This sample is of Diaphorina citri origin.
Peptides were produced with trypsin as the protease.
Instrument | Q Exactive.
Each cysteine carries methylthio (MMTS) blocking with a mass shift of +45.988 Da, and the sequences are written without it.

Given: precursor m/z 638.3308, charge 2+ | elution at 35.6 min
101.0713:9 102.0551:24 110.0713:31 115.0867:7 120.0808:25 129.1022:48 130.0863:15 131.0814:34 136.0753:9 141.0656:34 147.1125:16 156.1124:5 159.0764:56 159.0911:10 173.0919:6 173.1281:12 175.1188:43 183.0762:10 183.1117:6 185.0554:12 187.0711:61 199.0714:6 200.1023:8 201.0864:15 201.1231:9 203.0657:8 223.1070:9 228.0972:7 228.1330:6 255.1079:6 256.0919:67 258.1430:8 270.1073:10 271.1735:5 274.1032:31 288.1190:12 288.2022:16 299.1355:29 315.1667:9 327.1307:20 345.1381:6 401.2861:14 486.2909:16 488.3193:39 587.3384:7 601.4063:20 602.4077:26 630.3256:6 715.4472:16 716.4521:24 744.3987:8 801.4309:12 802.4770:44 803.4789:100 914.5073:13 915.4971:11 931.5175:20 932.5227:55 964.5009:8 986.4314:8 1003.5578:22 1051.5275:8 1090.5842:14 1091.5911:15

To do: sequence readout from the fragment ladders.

Charge 2+ and m/z 638.3308 put the neutral mass of the precursor at 1274.647 Da.

In the y series, reading runs from the C-terminus and begins at water plus a proton (19.018):
y1 175.1188: +156.1010 = R
y2 288.2022: +113.0834 = L/I
y3 401.2861: +113.0839 = L/I
y4 488.3193: +87.0332 = S
y5 601.4063: +113.0870 = L/I
y6 715.4472: +114.0409 = N
y7 802.4770: +87.0298 = S
y8 931.5175: +129.0405 = E
Last y ion to MH+: 344.14 = an unresolved gap

In the b series, reading runs from the N-terminus and begins at a proton (1.007):
b 187.0711: +186.0638 = a mass that would fit W, or A + D, or E + G
b 274.1032: +87.0321 = S
b 345.1381: +71.0349 = A

Together the steps give <186.0638>SAESNLSLLR, with each open stretch written as its mass. L is written for L/I.

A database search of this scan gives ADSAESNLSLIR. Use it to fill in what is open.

186.0638 = AD (calculated 186.064)
The peptide's calculated mass is 1274.647 Da.

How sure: 0.99
Ions assigned: 102.0551 = E immonium | 159.0764 = a2 | 175.1188 = y1 | 187.0711 = b2 | 256.0919 = b3-H2O | 270.1073 = int(SAE-H2O) | 271.1735 = y2-NH3 | 274.1032 = b3 | 288.1190 = int(SAE) | 288.2022 = y2 | 315.1667 = int(SNL) | 327.1307 = b4-H2O | 345.1381 = b4 | 401.2861 = y3 | 488.3193 = y4 | 601.4063 = y5 | 715.4472 = y6 | 802.4770 = y7 | 931.5175 = y8